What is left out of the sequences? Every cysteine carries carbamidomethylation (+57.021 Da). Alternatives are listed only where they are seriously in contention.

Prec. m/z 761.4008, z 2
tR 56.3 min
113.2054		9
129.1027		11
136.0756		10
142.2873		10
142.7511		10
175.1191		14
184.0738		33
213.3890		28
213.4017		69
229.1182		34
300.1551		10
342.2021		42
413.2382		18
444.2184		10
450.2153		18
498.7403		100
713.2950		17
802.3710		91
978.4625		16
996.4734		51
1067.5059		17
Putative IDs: {"VEILAPPN[Deamidated]GSVPGDR": "more likely than not"}
Precursor neutral mass: 1520.787 Da
Peaks accounted for:
175.12,y1+
229.12,b2+
342.20,b3+
444.22,y4+
450.22,y9++
498.74,y10++
802.37,y8+
978.46,y10-H2O+
996.47,y10+
1067.51,y11+

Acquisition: Sample species: Mus musculus. Conditions of this sample: strain: mHippoE-2; material: hippocampal cell line lysate; extract: RNA pulldown, streptavidin-agarose, biotin elution. Enzymatic digestion was performed using trypsin. The spectra were recorded on Q Exactive HF.